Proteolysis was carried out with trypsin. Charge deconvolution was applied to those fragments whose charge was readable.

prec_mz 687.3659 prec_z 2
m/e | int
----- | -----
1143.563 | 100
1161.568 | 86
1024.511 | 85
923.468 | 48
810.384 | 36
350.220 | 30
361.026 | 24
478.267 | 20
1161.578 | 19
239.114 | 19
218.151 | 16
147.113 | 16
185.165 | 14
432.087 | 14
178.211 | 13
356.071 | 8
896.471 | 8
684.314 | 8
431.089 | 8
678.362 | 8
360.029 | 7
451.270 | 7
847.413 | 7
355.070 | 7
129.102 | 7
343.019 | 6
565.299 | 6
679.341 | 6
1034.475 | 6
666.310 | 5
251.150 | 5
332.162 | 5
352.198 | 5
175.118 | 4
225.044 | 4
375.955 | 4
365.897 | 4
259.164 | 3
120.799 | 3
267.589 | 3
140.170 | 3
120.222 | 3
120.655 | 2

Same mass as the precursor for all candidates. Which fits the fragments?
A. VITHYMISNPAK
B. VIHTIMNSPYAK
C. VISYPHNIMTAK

B

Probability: 99%
Fragment assignments: y10-H2O = 1143.563 | y10 = 1161.568 | y9 = 1024.511 | y8 = 923.468 | y7 = 810.384 | b3 = 350.220 | y4 = 478.267 | int(HT) = 239.114 | y2 = 218.151 | y1 = 147.113 | a2 = 185.165 | b8 = 896.471 | precursor-H2O++ = 678.362 | b4 = 451.270 | y1-H2O = 129.102 | y5 = 565.299 | y6 = 679.341 | int(IH) = 251.150 | int(PYA) = 332.162 | int(IHT) = 352.198